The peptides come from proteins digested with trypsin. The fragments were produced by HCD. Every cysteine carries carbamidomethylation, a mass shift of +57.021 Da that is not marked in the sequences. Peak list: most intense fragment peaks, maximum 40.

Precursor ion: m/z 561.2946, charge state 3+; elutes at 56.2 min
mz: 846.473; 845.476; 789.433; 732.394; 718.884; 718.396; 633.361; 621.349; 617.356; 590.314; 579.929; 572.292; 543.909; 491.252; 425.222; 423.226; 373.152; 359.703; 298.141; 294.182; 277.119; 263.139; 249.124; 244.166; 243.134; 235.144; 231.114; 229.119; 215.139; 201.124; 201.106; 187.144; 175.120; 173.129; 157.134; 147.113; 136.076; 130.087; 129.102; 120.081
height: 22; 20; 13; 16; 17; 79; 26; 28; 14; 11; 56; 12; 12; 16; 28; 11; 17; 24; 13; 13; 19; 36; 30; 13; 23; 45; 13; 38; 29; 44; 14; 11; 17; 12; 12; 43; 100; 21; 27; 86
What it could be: {"YVVEVDTSAPPMVFK": 0.90}
Modifications: none
Monoisotopic mass: 1680.8433 Da
Precursor neutral mass: 1680.862 Da
What each peak is:
mz,ion
120.081,imm F
129.102,y(1)-H2O
130.087,y(1)-NH3
136.076,imm Y
147.113,y(1)
201.124,int VE-CO
229.119,int VE
231.114,int MV
235.144,a(2)
263.139,b(2)
294.182,y(2)
359.703,y(6)++
425.222,int PPMV
491.252,b(4)
572.292,int PPMVF
590.314,b(5)
621.349,y(5)
718.396,y(6)
789.433,y(7)